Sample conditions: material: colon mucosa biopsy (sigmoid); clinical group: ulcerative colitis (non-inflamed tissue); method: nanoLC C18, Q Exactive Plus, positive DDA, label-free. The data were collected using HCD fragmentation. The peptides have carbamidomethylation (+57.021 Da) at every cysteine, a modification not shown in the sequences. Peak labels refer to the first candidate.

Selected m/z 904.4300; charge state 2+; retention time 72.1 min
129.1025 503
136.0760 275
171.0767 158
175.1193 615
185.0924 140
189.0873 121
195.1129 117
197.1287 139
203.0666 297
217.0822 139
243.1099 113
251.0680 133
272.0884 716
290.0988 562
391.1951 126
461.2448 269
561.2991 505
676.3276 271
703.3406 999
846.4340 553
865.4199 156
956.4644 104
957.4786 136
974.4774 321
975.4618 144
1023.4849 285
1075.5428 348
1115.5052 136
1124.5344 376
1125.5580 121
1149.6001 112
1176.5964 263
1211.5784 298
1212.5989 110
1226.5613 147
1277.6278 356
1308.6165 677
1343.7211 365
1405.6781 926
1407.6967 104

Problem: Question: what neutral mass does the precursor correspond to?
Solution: Take the m/z, subtract 1.00728, multiply what remains by 2, and you get 1806.845 Da.

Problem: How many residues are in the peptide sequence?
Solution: 17 residues in total.

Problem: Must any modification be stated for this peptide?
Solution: None.

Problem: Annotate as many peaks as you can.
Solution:
int ST-H2O	171.0767
y1	175.1193
int PS	185.0924
int ST	189.0873
int PP	195.1129
b2	203.0666
b3-H2O	272.0884
b3	290.0988
y4	461.2448
y13^2	703.3406
y7	865.4199
y9	1023.4849
y10	1124.5344
y11	1211.5784
y12	1308.6165
y13	1405.6781

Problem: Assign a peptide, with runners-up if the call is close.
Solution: SDSLPPSTGTFQEAQSR
ID confidence: 0.99
Alternatives: none found
Another precursor seems to contribute: AGTDGETTTQGLDGLSER, 2+, precursor 904.42. Ions: y3 391.1951, y5 561.2991, y6 676.3276, y8 846.4340, y10 1075.5428, y12 1277.6278